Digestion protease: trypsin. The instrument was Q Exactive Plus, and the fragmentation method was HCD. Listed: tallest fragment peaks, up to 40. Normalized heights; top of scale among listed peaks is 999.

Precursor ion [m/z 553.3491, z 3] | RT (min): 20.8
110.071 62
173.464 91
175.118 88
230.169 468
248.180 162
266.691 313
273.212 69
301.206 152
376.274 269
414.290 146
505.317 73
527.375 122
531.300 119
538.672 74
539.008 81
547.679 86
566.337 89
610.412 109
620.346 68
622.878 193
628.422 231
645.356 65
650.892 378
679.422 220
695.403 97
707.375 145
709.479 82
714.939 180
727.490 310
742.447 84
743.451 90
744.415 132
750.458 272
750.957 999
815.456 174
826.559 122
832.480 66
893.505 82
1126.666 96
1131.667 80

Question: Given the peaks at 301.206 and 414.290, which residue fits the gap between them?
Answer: Gap 113.084: leucine or isoleucine (L/I), residue mass 113.084.

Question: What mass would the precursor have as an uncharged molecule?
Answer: By the relation M = (m/z − 1.00728) × 3, M is 1657.025 Da.

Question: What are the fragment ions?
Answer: 376.27 is y1, 266.69 is y2++, 832.48 is y5, 1131.67 is y8, 566.34 is y8++, 622.88 is y9++, 679.42 is y10++, 301.21 is b1, 414.29 is b2, 527.38 is b3, 628.42 is b4, 727.49 is b5, 826.56 is b6, 1126.67 is b9, 744.42 is y4-NH3, 815.46 is y5-NH3, 610.41 is b4-H2O, 709.48 is b5-H2O, 273.21 is a1, 547.68 is precursor-NH3+++, 230.17 is cleaved tag

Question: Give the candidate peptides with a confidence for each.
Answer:
1) [+229.1629]-AILTVVANDRK[+229.1629] 0.99

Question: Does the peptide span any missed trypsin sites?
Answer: 1, located after R10.

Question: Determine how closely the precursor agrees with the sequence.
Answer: Taking 553.3504 as the calculated m/z, the error equals -2.3 ppm.

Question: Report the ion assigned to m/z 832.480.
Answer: The ion y5 accounts for m/z 832.480: the last 5 residues (ANDRK), charge 1+.

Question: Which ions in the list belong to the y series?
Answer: y1, y2, y5, y8, y9 and y10.